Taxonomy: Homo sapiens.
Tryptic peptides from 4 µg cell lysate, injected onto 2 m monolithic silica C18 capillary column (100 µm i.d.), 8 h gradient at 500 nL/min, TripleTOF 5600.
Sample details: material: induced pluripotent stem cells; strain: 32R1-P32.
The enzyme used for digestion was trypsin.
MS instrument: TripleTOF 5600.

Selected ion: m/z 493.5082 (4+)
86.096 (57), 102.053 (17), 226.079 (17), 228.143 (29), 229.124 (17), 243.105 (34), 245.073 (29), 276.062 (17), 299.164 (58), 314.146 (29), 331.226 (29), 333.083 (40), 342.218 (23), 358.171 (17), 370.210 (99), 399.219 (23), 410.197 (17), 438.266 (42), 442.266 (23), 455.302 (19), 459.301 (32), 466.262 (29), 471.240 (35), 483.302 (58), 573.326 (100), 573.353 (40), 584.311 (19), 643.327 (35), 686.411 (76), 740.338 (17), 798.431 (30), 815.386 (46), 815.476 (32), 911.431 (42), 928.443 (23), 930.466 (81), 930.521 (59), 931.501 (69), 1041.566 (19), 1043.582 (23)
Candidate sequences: {"ALNALC[+57.0215]DGLIDELNQALK": "almost certain, 99%"}
Modifications: carbamidomethylation on C6
Monoisotopic mass: 1970.0143 Da
Explained intensity: 54%
Bonds covered: 10 of 17
Source protein: Enoyl-CoA hydratase, mitochondrial (ECHS1, P30084)
Taxon: Homo sapiens
Observed mass: 1970.004 Da
Peak identities: imm. L/I at 86.096, int(NQA) at 314.146, a_4 at 342.218, b_4 at 370.210, y_4-NH3 at 442.266, a_5 at 455.302, y_4 at 459.301, b_5-NH3 at 466.262, b_5 at 483.302, y_5 at 573.326, b_6 at 643.327, y_6 at 686.411, b_7-H2O at 740.338, y_7-NH3 at 798.431, b_8 at 815.386, y_7 at 815.476, b_9-NH3 at 911.431, b_9 at 928.443, b_10 at 1041.566, y_9 at 1043.582